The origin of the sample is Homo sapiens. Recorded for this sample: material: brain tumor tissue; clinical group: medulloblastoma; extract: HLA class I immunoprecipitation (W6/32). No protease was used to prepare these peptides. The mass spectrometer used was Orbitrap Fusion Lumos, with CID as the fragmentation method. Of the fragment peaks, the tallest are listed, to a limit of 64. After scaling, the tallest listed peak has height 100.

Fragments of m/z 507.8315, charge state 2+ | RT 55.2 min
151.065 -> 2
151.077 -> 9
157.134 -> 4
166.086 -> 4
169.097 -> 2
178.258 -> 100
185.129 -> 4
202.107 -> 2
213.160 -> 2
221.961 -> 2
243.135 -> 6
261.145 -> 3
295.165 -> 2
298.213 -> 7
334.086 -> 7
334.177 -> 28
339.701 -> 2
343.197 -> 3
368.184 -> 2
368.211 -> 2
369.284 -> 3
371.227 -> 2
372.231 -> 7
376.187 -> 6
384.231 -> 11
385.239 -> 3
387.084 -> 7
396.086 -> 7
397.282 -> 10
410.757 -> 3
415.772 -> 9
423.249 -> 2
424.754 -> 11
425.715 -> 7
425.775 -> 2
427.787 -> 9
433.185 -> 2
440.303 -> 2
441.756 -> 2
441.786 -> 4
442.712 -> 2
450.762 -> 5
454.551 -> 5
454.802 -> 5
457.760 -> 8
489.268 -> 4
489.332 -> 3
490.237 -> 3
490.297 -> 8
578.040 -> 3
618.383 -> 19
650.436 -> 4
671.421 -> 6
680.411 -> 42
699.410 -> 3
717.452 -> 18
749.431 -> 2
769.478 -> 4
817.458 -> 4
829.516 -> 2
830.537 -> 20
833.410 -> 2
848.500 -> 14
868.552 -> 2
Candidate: ALLVELTKK
ID confidence: 65%
Other contenders: AIIVGSIITK (25%)
Fragment assignments (first sequence): a(2) (157.134), b(2) (185.129), b(3) (298.213), a(4) (369.284), b(4) (397.282), y(7) 2+ (415.772), b(8)-H2O 2+ (425.775), y(5) (618.383), y(6) (717.452), y(7) (830.537), b(8) (868.552)